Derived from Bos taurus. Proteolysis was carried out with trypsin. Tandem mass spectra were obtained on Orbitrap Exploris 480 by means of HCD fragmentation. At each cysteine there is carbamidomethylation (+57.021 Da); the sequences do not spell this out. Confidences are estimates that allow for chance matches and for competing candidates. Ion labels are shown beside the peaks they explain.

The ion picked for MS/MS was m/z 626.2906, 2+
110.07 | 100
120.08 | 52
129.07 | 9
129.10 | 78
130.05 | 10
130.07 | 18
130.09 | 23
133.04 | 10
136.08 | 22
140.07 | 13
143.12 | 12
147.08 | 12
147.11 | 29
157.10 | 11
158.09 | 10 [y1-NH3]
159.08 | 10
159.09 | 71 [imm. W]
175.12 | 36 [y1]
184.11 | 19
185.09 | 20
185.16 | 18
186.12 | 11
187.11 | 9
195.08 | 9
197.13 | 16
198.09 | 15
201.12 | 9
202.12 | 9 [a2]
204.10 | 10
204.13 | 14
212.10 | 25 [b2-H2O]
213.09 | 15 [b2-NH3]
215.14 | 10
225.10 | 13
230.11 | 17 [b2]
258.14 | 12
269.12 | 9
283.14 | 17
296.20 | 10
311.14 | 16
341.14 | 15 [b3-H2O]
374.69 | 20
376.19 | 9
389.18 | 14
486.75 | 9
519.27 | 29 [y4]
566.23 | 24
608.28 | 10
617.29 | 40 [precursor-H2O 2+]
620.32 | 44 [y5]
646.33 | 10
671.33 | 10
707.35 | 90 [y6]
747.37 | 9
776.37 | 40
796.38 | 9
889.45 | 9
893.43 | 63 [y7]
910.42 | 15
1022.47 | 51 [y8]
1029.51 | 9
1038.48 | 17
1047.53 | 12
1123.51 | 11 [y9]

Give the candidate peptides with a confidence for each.
QTEWSTGTWR, 99%

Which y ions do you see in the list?
y1, y4, y5, y6, y7, y8 and y9.

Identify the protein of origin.
Secretory carrier-associated membrane protein 4 (SCAMP4, Q58DF6), residues 187 to 196.